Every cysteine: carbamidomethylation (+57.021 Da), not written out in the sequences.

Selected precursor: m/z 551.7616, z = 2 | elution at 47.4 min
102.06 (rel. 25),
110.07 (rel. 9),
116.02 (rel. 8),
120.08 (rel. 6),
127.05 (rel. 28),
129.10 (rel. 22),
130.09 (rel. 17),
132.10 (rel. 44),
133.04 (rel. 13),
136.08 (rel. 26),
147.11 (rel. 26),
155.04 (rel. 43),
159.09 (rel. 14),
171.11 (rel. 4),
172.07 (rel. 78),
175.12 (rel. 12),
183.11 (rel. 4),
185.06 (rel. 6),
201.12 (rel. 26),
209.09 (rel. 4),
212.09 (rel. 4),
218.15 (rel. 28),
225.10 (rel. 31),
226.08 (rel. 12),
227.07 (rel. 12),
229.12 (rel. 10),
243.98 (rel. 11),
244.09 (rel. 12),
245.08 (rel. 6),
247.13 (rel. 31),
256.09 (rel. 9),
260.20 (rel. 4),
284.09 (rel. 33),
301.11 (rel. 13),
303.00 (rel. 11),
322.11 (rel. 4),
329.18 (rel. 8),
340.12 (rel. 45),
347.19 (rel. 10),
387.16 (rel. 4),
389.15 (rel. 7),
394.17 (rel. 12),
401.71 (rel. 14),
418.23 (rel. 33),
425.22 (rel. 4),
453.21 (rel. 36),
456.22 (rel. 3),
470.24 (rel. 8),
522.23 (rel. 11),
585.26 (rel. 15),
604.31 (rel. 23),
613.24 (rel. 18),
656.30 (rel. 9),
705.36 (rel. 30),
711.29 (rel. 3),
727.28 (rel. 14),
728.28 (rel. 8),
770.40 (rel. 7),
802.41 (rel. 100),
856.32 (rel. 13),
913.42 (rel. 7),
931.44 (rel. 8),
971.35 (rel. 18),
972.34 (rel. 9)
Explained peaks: 147.11 y1, 218.15 y2, 347.19 y3, 418.23 y4, 604.31 y5, 705.36 y6, 802.41 y7, 401.71 y7(2+), 931.44 y8, 172.07 b2, 301.11 b3, 129.10 y1-H2O, 130.09 y1-NH3, 201.12 y2-NH3, 329.18 y3-H2O, 155.04 b2-NH3, 284.09 b3-NH3, 226.08 internal NE-H2O, 244.09 internal NE, 387.16 internal WAE, 456.22 internal PTWA, 656.30 internal PTWAEA, 102.06 E immonium, 159.09 W immonium
Peptide matches:
- GNEPTWAEAK: high, 99%
Modifications: none
Protein match: Dynein axonemal heavy chain 2 (DNAH2, Q9P225)
Location: 3135-3144
Protein's organism: Homo sapiens
Order not fixed by the main ion series: G1-N2

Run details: Sample organism: Homo sapiens. The sample: material: ejaculated spermatozoa. The protease here was trypsin. Tandem mass spectra were obtained by HCD.